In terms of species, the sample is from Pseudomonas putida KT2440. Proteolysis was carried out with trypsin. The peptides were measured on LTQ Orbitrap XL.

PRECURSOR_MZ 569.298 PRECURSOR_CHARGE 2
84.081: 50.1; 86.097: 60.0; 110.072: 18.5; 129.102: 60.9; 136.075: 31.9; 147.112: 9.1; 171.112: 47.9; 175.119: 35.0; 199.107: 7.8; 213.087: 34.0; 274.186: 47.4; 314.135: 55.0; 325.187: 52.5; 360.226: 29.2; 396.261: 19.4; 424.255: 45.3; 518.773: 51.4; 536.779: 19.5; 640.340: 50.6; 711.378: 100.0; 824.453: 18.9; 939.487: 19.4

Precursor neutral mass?
1136.581 Da, where the mass equals 2 times (m/z − 1.00728).

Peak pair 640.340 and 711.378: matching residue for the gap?
The spacing comes out at 71.038. That corresponds to alanine (A), residue mass 71.037.

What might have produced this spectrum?
TPDIAGVEHAK
Match probability: 99%
Next best: none found

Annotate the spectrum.
imm K-NH3 84.081
imm L/I 86.097
imm H 110.072
y1-H2O 129.102
y1 147.112
a2 171.112
b2 199.107
internal PD 213.087
b3 314.135
y10 2+ 518.773
y6 640.340
y7 711.378
y8 824.453
y9 939.487

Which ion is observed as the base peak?
m/z 711.378: y7, the last 7 residues (AGVEHAK), charge 1+.